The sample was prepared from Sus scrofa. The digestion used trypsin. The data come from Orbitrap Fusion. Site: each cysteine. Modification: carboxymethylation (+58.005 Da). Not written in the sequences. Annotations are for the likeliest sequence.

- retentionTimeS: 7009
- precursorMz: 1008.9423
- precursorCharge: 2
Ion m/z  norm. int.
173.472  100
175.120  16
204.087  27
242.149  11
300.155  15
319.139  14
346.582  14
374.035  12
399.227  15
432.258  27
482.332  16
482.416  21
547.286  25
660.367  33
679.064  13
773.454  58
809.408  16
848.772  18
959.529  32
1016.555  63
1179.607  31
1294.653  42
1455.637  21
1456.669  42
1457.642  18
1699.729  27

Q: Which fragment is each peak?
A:
- y1+, 175.120
- y4+, 432.258
- y5+, 547.286
- y6+, 660.367
- y7+, 773.454
- y8+, 959.529
- y9+, 1016.555
- y10+, 1179.607
- y11+, 1294.653
- y12+, 1455.637
- b3+, 319.139
- internal-LDA, 300.155

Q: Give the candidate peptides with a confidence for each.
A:
  NGFDQCDYGWLLDASVR	high, 99%

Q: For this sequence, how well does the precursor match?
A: The m/z calculates to 1008.9414, so the error is +0.8 ppm.